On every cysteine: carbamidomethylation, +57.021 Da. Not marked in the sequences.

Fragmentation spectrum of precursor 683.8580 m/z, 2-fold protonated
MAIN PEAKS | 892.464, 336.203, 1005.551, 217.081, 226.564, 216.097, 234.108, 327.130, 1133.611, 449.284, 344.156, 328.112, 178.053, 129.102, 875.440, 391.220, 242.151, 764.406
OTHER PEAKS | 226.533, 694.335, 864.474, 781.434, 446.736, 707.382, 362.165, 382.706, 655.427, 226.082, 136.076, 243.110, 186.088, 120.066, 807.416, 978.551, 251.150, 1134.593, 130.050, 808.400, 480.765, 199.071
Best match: VVHIGSNGQIQNT - very strong
Theoretical neutral mass: 1365.7001 Da
Cleavages seen: 8 of 12
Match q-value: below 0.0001
From protein: Flagellin (Ferpe_1849, H9UEF6)
Position in protein: 191-203
Species: Fervidobacterium pennivorans
Order not fixed by the main ion series: V1-H3, G5-N7
Marked peaks:
120.066,y(1)
186.088,int GQ
216.097,y(2)-18
217.081,y(2)-17
234.108,y(2)
242.151,int QI
243.110,int QN
251.150,int HI
336.203,b(3)
344.156,y(3)-18
362.165,y(3)
382.706,b(8)^2+
446.736,b(9)^2+
449.284,b(4)
707.382,b(7)
764.406,b(8)
864.474,a(9)
875.440,b(9)-17
892.464,b(9)
1005.551,b(10)
1133.611,b(11)

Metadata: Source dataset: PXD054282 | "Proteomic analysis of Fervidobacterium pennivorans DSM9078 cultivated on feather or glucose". Material from Fervidobacterium pennivorans DSM 9078 was analysed. Recorded for this sample: strain: DSM 9078; genome: CP003260. Proteins were proteolysed with trypsin. Measurements were performed with Orbitrap Exploris 480 as the instrument.